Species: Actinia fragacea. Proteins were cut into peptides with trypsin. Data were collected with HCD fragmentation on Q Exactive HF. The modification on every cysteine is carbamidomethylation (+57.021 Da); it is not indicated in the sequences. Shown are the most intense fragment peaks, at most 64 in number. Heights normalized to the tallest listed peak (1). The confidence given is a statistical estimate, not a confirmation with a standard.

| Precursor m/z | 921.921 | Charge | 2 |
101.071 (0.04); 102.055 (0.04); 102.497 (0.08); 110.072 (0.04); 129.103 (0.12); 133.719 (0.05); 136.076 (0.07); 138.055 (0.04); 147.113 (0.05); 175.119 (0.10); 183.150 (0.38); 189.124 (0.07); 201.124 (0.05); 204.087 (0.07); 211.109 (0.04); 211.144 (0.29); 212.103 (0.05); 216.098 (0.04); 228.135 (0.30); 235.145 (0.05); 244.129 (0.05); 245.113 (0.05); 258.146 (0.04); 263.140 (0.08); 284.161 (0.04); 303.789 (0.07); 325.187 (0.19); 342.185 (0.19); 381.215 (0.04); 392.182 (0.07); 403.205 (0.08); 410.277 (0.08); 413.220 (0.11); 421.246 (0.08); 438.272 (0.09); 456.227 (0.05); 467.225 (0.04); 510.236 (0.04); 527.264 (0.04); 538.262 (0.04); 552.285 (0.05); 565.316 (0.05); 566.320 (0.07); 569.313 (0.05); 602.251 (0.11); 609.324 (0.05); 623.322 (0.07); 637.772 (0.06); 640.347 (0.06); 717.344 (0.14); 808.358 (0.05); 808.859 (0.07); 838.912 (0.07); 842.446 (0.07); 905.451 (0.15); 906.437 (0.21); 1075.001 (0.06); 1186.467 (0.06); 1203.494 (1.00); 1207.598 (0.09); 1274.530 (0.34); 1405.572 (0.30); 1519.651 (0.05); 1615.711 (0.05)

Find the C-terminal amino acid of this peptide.
Residue: arginine (R).

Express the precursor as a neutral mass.
Computed: 1841.827 Da. Method: (m/z − 1.00728) × 2.

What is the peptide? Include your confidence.
LNPIMAPCNDQWGNGR - very strong, 98%

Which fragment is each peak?
175.119 y1, 403.205 y4, 717.344 y6, 1203.494 y10, 602.251 y10++, 1274.530 y11, 637.772 y11++, 1405.572 y12, 1615.711 y14, 808.358 y14++, 228.135 b2, 325.187 b3, 438.272 b4, 569.313 b5, 640.347 b6, 1186.467 y10-NH3, 211.109 b2-NH3, 421.246 b4-NH3, 552.285 b5-NH3, 623.322 b6-NH3, 410.277 a4, 183.150 internal PI-CO, 211.144 internal PI, 212.103 internal NP, 342.185 internal PIM, 413.220 internal PIMA, 456.227 internal NPIM, 101.071 immonium Q, 808.859 y14++ M+1

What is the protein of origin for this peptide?
Ferritin (LOC116295309, A0A6P8HU65, Actinia tenebrosa), residues 133 to 148.

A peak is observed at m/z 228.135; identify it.
The signal at m/z 228.135 corresponds to b2, namely the first 2 residues (LN), charge 1+.

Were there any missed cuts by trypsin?
Missed sites: 0.